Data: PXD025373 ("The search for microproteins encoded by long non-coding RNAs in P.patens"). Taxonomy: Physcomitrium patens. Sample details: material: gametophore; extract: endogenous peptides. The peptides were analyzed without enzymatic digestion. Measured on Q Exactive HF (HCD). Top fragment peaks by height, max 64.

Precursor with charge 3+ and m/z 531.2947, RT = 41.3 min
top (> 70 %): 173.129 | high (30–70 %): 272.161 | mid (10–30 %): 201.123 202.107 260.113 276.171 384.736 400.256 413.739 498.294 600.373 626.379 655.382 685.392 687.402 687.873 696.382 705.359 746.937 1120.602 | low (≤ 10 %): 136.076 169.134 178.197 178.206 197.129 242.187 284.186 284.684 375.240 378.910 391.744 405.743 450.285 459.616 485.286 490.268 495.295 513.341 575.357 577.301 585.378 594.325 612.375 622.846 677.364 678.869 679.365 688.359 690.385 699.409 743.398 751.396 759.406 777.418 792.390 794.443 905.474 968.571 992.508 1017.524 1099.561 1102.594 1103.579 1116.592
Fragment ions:
m/z 272.161: y3+ +PVG
m/z 400.256: y4+ +K
m/z 513.341: y5+ +L
m/z 600.373: y6+ +S
m/z 687.402: y7+ +S
m/z 1017.524: y10+ +DSQ
m/z 1116.592: y11+ +V
m/z 622.846: y12++ +K
m/z 696.382: y13++ +F
m/z 201.123: b2+ +SI
m/z 575.357: b5+ +FKV
m/z 690.385: b6+ +D
m/z 777.418: b7+ +S
m/z 905.474: b8+ +Q
m/z 992.508: b9+ +S
m/z 1099.561: y11-NH3+
m/z 687.873: y13-NH3++
m/z 759.406: b7-H2O+
m/z 173.129: a2+
m/z 169.134: PV-CO internal
m/z 197.129: PV internal
m/z 242.187: LK internal
m/z 276.171: FK internal
m/z 375.240: FKV internal
m/z 490.268: FKVD internal
Suggested sequence: SIFKVDSQSSLKPVG, probability 99%
Mods: none
Elemental formula: C71H118N18O23
Error: +0.3 ppm
Share of listed intensity explained: 52%
Bonds covered: 11 of 14
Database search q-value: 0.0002
Species: Physcomitrium patens
Measured neutral mass: 1590.862 Da
Order taken from the database: S1-I2, P13-G15